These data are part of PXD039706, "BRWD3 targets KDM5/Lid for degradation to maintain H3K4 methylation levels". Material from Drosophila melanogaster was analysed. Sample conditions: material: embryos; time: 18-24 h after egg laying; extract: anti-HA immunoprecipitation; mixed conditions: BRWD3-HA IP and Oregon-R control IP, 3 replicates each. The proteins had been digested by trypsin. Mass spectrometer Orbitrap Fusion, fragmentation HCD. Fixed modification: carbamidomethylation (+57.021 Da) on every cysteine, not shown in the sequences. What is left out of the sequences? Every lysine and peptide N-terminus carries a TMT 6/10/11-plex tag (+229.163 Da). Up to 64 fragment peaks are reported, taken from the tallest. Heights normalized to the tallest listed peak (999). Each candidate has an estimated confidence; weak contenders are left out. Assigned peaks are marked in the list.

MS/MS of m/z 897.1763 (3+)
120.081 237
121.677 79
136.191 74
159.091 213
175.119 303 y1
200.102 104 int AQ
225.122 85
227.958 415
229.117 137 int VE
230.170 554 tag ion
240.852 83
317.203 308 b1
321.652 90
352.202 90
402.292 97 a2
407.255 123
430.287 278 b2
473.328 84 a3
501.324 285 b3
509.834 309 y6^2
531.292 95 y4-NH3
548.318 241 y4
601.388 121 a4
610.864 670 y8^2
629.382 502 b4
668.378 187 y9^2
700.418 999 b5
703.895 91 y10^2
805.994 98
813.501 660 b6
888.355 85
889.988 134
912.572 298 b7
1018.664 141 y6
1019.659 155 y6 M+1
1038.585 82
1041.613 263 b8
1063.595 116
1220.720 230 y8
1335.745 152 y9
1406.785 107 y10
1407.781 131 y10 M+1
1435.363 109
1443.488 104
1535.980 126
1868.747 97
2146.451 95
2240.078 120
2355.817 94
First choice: SIAQALVELEAN[Deamidated]SDLKPYLR
ID confidence: high
Also possible: none
Share of listed intensity explained: 73%
Order taken from the database: L9-E10, S13-D14, L15-K16, P17-L19